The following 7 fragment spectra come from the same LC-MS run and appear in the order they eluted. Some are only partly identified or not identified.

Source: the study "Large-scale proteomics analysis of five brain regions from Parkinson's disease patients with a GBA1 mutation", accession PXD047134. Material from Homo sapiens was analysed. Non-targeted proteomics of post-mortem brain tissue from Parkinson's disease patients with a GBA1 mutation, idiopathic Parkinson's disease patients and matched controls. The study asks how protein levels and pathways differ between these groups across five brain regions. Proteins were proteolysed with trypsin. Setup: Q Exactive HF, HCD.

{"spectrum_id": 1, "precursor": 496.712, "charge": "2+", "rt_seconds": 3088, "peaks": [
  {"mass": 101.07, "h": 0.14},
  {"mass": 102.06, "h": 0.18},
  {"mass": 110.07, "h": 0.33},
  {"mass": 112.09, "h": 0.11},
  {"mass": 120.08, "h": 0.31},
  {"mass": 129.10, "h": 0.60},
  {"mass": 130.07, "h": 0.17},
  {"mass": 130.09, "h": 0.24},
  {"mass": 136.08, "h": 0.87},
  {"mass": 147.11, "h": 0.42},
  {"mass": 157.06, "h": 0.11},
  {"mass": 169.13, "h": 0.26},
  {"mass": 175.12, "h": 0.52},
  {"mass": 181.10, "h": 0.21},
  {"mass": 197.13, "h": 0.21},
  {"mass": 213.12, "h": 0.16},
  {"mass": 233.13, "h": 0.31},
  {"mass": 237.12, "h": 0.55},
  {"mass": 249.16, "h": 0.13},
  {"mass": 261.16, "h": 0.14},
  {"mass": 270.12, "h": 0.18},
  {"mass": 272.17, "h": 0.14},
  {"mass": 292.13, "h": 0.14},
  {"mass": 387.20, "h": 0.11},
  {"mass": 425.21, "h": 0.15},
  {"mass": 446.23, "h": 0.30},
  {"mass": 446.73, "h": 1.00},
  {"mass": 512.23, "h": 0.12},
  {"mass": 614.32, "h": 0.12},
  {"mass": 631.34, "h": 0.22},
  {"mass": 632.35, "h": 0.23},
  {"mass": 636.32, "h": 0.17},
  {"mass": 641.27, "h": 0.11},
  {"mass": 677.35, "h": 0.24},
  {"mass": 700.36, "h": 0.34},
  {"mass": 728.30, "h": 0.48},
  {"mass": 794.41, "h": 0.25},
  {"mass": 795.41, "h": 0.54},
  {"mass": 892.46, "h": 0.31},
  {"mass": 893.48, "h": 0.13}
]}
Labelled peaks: 136.08 is imm Y, 237.12 is a2, 175.12 is y1, 728.30 is y6, 120.08 is imm F, 102.06 is imm E, 512.23 is y4, 112.09 is imm R-NH3, 641.27 is y5
Plausible peptides: {"TYSEFCSR": "85%"}

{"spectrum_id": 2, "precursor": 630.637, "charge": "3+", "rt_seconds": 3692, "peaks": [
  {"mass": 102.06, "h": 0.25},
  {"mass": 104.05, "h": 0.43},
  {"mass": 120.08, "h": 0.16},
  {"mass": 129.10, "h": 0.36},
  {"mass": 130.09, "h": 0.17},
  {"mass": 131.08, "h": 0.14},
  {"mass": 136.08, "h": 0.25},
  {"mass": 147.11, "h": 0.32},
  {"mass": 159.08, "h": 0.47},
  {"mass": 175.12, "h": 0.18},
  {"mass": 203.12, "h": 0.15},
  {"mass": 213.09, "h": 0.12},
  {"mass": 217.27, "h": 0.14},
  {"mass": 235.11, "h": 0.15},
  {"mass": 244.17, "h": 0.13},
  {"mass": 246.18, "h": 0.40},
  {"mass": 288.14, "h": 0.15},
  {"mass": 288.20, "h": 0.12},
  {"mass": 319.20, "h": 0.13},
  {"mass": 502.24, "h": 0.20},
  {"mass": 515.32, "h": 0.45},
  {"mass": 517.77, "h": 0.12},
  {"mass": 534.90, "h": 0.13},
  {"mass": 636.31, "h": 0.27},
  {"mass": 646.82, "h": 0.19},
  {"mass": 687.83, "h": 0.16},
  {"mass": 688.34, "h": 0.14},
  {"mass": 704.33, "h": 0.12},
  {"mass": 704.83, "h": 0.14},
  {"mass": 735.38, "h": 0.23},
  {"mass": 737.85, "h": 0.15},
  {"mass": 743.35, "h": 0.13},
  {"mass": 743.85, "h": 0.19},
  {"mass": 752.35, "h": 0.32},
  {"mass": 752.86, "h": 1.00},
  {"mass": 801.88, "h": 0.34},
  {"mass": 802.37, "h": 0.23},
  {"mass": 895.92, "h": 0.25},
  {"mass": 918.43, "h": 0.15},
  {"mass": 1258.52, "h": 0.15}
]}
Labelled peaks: 104.05 is imm M, 246.18 is y2, 129.10 is a2, 801.88 is y14²⁺, 752.35 is y13²⁺, 147.11 is y1, 895.92 is y16²⁺, 102.06 is imm E, 743.85 is y13-NH3²⁺, 130.09 is y1-NH3, 687.83 is y12²⁺, 288.14 is b3, 743.35 is y13-H2O²⁺
Plausible peptides: {"VGMVETN(deam)SQDRPVDDVK": "70%", "VGMVETNSQ(deam)DRPVDDVK": "10%"}

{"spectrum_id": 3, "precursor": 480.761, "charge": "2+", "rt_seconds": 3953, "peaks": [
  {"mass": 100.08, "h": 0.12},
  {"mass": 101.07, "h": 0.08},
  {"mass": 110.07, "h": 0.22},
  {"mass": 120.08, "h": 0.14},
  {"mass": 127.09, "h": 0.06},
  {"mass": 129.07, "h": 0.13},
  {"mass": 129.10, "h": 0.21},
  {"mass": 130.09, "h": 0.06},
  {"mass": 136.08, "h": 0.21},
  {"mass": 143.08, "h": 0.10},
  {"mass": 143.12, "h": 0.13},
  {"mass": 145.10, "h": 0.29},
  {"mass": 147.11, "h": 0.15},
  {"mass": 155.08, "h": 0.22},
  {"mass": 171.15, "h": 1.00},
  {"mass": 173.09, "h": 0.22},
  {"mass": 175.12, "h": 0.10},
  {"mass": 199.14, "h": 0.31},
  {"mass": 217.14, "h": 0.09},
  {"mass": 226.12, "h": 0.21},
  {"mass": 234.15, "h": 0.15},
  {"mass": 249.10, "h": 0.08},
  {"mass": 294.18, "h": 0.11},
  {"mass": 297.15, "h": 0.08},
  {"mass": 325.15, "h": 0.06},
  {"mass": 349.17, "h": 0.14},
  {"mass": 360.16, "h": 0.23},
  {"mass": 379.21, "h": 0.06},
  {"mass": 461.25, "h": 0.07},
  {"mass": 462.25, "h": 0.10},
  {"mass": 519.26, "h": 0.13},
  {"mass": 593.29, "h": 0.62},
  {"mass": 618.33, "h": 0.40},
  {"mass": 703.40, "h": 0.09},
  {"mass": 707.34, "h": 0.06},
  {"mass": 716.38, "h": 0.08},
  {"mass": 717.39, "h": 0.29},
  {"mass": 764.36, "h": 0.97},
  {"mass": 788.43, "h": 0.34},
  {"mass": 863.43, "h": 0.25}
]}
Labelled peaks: 618.33 is y6, 788.43 is y8, 717.39 is y7, 145.10 is a2, 173.09 is b2, 155.08 is b2-H2O, 226.12 is b3-H2O, 129.10 is y1-H2O, 147.11 is y1, 120.08 is imm F, 519.26 is y5, 294.18 is y2, 325.15 is internal VD(-h2o)GA, 130.09 is y1-NH3
Plausible peptides: {"ATAVVD(-h2o)GAFK": "85%"}

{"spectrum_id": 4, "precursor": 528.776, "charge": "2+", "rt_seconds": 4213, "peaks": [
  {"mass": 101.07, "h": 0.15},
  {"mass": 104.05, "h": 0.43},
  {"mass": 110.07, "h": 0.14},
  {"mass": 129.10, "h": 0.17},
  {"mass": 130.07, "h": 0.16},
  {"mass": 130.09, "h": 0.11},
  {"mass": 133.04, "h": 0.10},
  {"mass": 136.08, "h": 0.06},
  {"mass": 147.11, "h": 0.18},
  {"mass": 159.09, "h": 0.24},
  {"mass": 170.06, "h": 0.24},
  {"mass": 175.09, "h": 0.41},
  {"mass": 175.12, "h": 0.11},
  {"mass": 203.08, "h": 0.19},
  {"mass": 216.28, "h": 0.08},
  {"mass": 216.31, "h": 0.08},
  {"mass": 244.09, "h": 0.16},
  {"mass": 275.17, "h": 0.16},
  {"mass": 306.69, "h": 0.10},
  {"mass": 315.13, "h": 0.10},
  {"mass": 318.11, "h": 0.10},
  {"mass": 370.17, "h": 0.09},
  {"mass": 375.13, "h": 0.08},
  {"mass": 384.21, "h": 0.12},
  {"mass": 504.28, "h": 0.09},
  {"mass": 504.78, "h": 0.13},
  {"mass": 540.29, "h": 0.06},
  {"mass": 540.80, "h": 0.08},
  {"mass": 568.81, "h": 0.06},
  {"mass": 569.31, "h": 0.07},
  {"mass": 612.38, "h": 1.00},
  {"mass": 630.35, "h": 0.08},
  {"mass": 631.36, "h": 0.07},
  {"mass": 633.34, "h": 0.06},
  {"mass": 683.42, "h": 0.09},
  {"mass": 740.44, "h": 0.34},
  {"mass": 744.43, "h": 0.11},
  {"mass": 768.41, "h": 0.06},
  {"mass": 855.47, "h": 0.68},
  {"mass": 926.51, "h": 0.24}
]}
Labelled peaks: 855.47 is y9, 175.12 is y1, 370.17 is b4, 569.31 is y6-NH3
Plausible peptides: {"SNPATSPGGIR": "45%", "FYLETQAGK": "15%"}

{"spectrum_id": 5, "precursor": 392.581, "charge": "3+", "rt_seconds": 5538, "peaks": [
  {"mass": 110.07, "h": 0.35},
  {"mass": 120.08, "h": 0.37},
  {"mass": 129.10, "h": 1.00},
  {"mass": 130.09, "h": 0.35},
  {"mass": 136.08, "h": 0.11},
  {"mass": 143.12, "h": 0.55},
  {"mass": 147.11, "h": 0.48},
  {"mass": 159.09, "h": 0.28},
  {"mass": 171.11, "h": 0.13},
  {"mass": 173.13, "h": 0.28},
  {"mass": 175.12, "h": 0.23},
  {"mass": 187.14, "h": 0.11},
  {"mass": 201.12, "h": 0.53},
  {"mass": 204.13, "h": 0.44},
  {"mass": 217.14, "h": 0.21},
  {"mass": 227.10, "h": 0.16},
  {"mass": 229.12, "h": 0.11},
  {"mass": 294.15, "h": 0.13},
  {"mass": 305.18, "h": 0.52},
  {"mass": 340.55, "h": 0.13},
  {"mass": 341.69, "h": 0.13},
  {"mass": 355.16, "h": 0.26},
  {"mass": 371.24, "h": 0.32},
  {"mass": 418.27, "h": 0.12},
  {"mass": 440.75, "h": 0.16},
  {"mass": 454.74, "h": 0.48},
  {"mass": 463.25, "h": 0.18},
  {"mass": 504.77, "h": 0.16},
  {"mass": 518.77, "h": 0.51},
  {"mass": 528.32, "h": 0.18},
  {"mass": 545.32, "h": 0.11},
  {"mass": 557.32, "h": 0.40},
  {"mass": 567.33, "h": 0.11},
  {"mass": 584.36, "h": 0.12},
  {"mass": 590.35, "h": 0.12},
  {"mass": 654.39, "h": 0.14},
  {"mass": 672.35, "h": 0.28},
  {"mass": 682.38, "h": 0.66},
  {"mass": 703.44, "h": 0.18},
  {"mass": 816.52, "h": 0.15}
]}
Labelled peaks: 129.10 is a2, 147.11 is y1, 204.13 is y2, 110.07 is imm H, 130.09 is y1-NH3, 528.32 is y5, 294.15 is b3, 340.55 is y9³⁺
Plausible peptides: {"GVHIKLPNLGK": "75%"}

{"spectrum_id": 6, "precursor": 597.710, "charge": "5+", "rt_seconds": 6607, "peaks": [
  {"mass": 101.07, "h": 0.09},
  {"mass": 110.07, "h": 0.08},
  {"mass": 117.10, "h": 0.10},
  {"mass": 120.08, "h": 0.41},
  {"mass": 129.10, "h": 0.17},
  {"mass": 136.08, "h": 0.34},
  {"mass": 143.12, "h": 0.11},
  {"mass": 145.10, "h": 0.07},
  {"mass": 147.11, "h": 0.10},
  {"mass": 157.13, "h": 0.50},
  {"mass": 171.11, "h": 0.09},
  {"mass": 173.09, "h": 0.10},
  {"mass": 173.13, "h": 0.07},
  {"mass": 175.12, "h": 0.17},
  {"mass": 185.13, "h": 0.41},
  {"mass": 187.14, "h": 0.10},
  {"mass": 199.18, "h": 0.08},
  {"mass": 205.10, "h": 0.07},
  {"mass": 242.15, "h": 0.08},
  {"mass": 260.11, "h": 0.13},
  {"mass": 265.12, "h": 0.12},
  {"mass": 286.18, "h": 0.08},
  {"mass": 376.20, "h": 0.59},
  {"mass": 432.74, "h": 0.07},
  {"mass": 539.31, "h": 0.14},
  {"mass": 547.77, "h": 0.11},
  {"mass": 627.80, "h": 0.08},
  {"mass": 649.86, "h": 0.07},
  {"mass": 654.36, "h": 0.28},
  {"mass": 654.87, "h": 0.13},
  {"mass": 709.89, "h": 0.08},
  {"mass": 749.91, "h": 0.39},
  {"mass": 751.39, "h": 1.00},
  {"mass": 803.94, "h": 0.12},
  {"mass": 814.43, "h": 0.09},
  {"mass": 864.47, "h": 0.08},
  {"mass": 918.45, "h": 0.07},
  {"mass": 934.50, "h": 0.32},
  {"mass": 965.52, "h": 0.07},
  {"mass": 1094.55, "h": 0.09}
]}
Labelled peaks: 751.39 is y6, 376.20 is y6²⁺, 157.13 is a2, 120.08 is imm F, 185.13 is b2, 136.08 is imm Y, 175.12 is y1, 539.31 is y4, 547.77 is b10-NH3²⁺, 173.09 is internal AT, 1094.55 is b10-NH3, 101.07 is imm Q, 864.47 is y7, 110.07 is imm H, 286.18 is b3, 432.74 is y7²⁺, 205.10 is internal GF, 145.10 is internal AT-CO, 965.52 is y8
Plausible peptides: {"LATPEDKQDIDKQYVGFATLPN(deam)QVHR": "90%"}

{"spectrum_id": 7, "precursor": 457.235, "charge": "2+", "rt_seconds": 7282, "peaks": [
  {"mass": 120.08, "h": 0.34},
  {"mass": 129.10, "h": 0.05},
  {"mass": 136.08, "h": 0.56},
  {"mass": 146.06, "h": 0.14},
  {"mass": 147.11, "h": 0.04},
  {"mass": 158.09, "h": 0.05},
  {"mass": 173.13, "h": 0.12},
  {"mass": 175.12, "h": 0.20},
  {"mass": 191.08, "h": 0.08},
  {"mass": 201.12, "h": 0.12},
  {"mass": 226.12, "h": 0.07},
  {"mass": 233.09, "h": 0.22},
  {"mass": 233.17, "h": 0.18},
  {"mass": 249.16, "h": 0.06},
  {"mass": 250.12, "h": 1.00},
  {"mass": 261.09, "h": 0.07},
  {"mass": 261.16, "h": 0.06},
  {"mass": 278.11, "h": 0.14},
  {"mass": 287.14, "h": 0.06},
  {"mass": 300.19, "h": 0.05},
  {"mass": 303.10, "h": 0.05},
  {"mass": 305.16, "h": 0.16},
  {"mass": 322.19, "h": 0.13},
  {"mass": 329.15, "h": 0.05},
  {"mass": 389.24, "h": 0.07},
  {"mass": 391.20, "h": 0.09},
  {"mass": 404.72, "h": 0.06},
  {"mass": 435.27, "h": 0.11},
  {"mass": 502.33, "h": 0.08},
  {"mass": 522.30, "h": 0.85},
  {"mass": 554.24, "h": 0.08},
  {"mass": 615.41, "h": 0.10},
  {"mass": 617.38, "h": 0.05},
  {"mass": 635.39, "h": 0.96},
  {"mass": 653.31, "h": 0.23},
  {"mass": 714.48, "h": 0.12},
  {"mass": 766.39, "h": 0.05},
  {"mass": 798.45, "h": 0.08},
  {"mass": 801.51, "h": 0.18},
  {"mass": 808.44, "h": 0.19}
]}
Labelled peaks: 120.08 is imm F, 653.31 is y5, 175.12 is y1, 233.17 is a2, 305.16 is y2-NH3, 322.19 is y2, 554.24 is y4, 261.16 is b2, 158.09 is y1-NH3, 766.39 is y6
Plausible peptides: {"FLVECFR": "99%"}